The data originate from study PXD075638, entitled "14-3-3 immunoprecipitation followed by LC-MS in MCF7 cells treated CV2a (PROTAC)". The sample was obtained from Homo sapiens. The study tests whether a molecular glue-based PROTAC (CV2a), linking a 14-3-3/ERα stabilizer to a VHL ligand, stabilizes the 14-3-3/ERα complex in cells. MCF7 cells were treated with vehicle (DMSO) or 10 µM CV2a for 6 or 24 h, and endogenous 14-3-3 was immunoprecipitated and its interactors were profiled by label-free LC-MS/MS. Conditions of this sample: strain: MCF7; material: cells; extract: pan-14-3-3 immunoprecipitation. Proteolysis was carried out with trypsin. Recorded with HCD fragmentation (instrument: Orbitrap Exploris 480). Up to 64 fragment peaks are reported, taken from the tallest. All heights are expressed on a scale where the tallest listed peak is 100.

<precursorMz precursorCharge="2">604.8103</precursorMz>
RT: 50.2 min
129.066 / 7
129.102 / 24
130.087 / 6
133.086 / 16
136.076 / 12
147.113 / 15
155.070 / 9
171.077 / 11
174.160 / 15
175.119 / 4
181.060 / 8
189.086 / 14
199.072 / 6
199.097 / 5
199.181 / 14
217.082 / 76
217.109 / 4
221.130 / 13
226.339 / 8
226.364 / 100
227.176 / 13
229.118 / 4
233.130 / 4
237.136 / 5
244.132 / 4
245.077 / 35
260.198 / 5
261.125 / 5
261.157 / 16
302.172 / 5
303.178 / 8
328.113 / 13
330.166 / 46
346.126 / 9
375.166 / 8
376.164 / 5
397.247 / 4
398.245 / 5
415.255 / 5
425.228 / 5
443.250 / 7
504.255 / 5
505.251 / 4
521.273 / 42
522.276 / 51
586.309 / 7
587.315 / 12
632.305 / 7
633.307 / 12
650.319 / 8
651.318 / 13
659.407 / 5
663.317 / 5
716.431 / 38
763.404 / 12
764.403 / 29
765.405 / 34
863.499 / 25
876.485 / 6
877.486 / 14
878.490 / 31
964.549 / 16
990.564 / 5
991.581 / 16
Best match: DETFGNTALLK [99%]
Formula: C53H85N13O19; Calculated monoisotopic mass: 1207.6085 Da; Mass error: -2.0 ppm; Share of listed intensity explained: 27%; Taxon: Homo sapiens; Measured neutral mass: 1207.606 Da
Ions assigned:
129.066 / 7 <none>
129.102 / 24 <y1-H2O>
130.087 / 6 <y1-NH3>
133.086 / 16 <none>
136.076 / 12 <none>
147.113 / 15 <y1>
155.070 / 9 <none>
171.077 / 11 <none>
174.160 / 15 <none>
175.119 / 4 <none>
181.060 / 8 <none>
189.086 / 14 <none>
199.072 / 6 <none>
199.097 / 5 <none>
199.181 / 14 <none>
217.082 / 76 <a2>
217.109 / 4 <none>
221.130 / 13 <none>
226.339 / 8 <none>
226.364 / 100 <none>
227.176 / 13 <none>
229.118 / 4 <none>
233.130 / 4 <none>
237.136 / 5 <none>
244.132 / 4 <none>
245.077 / 35 <b2>
260.198 / 5 <y2>
261.125 / 5 <none>
261.157 / 16 <none>
302.172 / 5 <none>
303.178 / 8 <none>
328.113 / 13 <b3-H2O>
330.166 / 46 <none>
346.126 / 9 <b3>
375.166 / 8 <none>
376.164 / 5 <none>
397.247 / 4 <none>
398.245 / 5 <none>
415.255 / 5 <none>
425.228 / 5 <none>
443.250 / 7 <none>
504.255 / 5 <none>
505.251 / 4 <none>
521.273 / 42 <none>
522.276 / 51 <none>
586.309 / 7 <none>
587.315 / 12 <none>
632.305 / 7 <none>
633.307 / 12 <none>
650.319 / 8 <none>
651.318 / 13 <none>
659.407 / 5 <y6>
663.317 / 5 <none>
716.431 / 38 <y7>
763.404 / 12 <none>
764.403 / 29 <none>
765.405 / 34 <none>
863.499 / 25 <y8>
876.485 / 6 <none>
877.486 / 14 <none>
878.490 / 31 <none>
964.549 / 16 <y9>
990.564 / 5 <none>
991.581 / 16 <none>
Another precursor seems to contribute: TDLLLEPYNK, charge 2, m/z 603.32; its peaks: y2 261.157, b3 330.166, b4 443.250, y4 521.273, y5 650.319, y6 763.404, y7 876.485